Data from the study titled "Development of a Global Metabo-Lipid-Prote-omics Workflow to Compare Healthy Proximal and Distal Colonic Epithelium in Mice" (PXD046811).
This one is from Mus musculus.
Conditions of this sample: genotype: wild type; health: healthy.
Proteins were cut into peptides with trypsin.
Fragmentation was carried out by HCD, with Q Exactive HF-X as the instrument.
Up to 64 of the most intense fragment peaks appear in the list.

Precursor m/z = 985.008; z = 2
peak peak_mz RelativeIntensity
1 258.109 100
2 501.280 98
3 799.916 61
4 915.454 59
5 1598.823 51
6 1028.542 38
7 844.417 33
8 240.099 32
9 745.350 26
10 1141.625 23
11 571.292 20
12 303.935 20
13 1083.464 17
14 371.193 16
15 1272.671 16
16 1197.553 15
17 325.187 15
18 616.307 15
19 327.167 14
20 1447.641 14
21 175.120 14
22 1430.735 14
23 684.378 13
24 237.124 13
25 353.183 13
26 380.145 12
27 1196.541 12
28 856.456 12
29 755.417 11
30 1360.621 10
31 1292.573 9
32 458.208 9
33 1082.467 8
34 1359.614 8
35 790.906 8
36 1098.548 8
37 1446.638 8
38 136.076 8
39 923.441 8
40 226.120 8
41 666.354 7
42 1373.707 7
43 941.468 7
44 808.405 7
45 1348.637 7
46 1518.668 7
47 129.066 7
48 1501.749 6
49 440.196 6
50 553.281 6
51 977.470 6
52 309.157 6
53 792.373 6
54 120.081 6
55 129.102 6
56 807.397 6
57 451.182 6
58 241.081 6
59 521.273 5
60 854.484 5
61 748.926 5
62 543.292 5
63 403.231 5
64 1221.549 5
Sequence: EQIPAGTMLLAVEDPQTR
Certainty: very strong
Elemental formula: C84H141N23O29S
Calculated mass: 1967.9986 Da
Matched intensity: 69%
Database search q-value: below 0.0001
From protein: L-fucose kinase (Fcsk, Q7TMC8)
Protein positions: 36-53
Measured neutral mass: 1968.001 Da
Identified fragments: 175.120 [y1], 501.280 [y4], 616.307 [y5], 745.350 [y6], 844.417 [y7], 915.454 [y8], 1028.542 [y9], 1141.625 [y10], 1272.671 [y11], 1373.707 [y12], 1430.735 [y13], 1598.823 [y15], 799.916 [y15 2+], 856.456 [y16 2+], 258.109 [b2], 371.193 [b3], 790.906 [y15-H2O 2+], 240.099 [b2-H2O], 241.081 [b2-NH3], 353.183 [b3-H2O], 521.273 [b5-H2O], 129.066 [int AG], 226.120 [int PQ], 309.157 [int PQT-H2O], 327.167 [int PQT], 458.208 [int PAGTM], 571.292 [int PAGTML]
Probably mixed in: TYDAASYLC[+57.0215]DAAFDEVR/2 at m/z 983.92, with 380.145 [b3], 403.231 [y3], 451.182 [b4], 807.397 [y7]